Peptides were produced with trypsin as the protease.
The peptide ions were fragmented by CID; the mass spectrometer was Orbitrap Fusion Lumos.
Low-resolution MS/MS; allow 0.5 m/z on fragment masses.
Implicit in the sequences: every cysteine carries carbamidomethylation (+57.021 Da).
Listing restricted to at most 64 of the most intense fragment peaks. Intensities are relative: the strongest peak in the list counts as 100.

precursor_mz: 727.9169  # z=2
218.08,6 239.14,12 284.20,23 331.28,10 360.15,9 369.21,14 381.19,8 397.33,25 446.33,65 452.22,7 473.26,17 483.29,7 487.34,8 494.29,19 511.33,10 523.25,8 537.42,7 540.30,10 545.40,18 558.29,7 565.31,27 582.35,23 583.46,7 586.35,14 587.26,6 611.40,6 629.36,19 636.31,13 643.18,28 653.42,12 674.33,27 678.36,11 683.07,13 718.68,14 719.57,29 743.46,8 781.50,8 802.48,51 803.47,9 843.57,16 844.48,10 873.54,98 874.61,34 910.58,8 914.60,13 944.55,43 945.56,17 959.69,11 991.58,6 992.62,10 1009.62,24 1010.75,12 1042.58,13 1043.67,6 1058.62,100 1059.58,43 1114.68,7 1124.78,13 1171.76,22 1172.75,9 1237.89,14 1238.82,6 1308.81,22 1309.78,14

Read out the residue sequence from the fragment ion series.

Precursor: m/z 727.9169; charge: 2+; neutral mass: 1453.819 Da.

The y-ion series, read from the C-terminus, with a start of 19.018 (water plus a proton):
y2 218.08: +199.06 = a gap that may be A + K/Q (this step gives no order)
y3 331.28: +113.20 = L/I
y4 446.33: +115.05 = D
y5 545.40: +99.07 = V
y6 674.33: +128.93 = E
y7 802.48: +128.15 = K/Q
y8 873.54: +71.06 = A
y9 944.55: +71.01 = A
y10 1058.62: +114.07 = N
y11 1171.76: +113.14 = L/I
MH+ exceeds the last y ion by 283.07, corresponding to a gap that may be P + W (this step gives no order)

b ions read from the N-terminal end; the starting point is a proton (1.007):
b? 284.20: +283.19 = a gap that may be P + W (this step gives no order)
b? 397.33: +113.13 = L/I
b? 511.33: +114.00 = N
b? 582.35: +71.02 = A
b? 653.42: +71.07 = A
b? 781.50: +128.08 = K/Q
b? 910.58: +129.08 = E
b? 1009.62: +99.04 = V
b? 1124.78: +115.16 = D
b? 1308.81: +184.03 = a gap that may be A + L/I, or P + S (this step gives no order)
Between the last b ion and the whole peptide (MH+ - H2O): 128.01 = K/Q

b 1308.81 plus y 218.08 differs from the neutral mass plus two protons by 71.06 = A

Partial sequence: [gap 283.19]LNAA(K/Q)EVDLA(K/Q). Mass does not tell L from I, so L stands for either.

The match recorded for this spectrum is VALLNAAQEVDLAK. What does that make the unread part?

VAL accounts for the 283.19 gap (calc. 283.190).
The peptide's calculated mass is 1453.814 Da.

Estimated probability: 99%
Explained peaks:
218.08 y2+
331.28 y3+
446.33 y4+
545.40 y5+
674.33 y6+
802.48 y7+
873.54 y8+
944.55 y9+
1058.62 y10+
1171.76 y11+
586.35 y11++
643.18 y12++
678.36 y13++
284.20 b3+
397.33 b4+
511.33 b5+
582.35 b6+
653.42 b7+
781.50 b8+
910.58 b9+
1009.62 b10+
1124.78 b11+
1308.81 b13+
494.29 b5-NH3+
565.31 b6-NH3+
991.58 b10-H2O+
992.62 b10-NH3+
483.29 a5+
583.46 b6+ M+1
803.47 y7+ M+1
874.61 y8+ M+1
945.56 y9+ M+1
1010.75 b10+ M+1
1059.58 y10+ M+1
1172.75 y11+ M+1
1309.78 b13+ M+1